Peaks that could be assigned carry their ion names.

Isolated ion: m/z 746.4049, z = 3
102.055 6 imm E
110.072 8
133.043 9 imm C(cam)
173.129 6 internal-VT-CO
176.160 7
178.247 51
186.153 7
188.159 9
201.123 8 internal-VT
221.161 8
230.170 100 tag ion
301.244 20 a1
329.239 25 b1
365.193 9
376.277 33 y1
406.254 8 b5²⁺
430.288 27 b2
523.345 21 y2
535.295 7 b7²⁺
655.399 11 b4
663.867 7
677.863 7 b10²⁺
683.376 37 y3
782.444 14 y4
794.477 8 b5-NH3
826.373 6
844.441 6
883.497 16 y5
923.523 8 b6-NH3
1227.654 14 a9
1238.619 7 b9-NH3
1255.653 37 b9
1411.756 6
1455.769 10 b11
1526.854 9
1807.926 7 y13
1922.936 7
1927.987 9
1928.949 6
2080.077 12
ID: [+229.1629]-VTPQREEGEVTVC[+57.0215]FK[+229.1629]
Confidence: 0.99
Theoretical neutral mass: 2236.1927 Da; Bonds covered: 11 of 14; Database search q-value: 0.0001; From protein: Dynactin subunit 4 (DCTN4, Q9UJW0); Residues whose order the peaks leave open: P3-Q4, G8-E9

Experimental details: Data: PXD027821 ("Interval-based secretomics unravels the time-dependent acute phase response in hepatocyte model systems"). Biological source: Homo sapiens. Conditions of this sample: material: secretome (cell culture supernatant). Cleaved with trypsin. Mass spectrometer used: Q Exactive.